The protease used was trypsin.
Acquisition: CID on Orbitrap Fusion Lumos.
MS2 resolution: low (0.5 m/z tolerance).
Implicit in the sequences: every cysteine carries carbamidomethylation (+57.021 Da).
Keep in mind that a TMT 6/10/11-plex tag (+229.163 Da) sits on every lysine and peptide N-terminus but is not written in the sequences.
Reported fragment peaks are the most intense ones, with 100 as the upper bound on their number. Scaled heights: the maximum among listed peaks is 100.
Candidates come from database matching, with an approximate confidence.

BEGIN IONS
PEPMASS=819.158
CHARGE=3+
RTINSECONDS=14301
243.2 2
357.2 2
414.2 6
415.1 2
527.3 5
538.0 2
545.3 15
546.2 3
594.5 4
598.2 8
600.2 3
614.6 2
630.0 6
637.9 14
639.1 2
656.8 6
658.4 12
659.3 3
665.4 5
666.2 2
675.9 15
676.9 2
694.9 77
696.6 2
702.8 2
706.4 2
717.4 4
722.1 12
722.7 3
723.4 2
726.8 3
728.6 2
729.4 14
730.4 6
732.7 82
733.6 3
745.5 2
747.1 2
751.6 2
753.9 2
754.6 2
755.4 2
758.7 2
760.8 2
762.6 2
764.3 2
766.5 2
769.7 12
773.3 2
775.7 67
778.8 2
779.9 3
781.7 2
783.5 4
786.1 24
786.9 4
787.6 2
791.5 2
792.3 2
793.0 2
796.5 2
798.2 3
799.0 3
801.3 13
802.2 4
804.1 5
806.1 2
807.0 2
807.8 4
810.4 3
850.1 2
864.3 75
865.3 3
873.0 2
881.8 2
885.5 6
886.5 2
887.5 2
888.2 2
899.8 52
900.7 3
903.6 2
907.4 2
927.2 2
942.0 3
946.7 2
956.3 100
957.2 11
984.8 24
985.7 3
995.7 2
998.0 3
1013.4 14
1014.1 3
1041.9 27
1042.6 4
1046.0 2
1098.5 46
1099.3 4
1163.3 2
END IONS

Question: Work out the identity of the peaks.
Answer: 956.3: b14++ | 864.3: b12++ | 899.8: b13++ | 1098.5: b18++ | 1041.9: b17++ | 984.8: b15++ | 786.1: b10++ | 545.3: y6 | 1013.4: b16++ | 729.4: y8 | 722.1: b9++ | 658.4: y7 | 885.5: y10 | 730.4: y8 isotope | 527.3: y6-H2O | 546.2: y6 isotope | 810.4: y9-H2O | 659.3: y7 isotope | 243.2: y2-H2O | 886.5: y10 isotope

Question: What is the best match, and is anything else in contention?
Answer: YQKPVLAAIQGVALGGGLEL [near certain]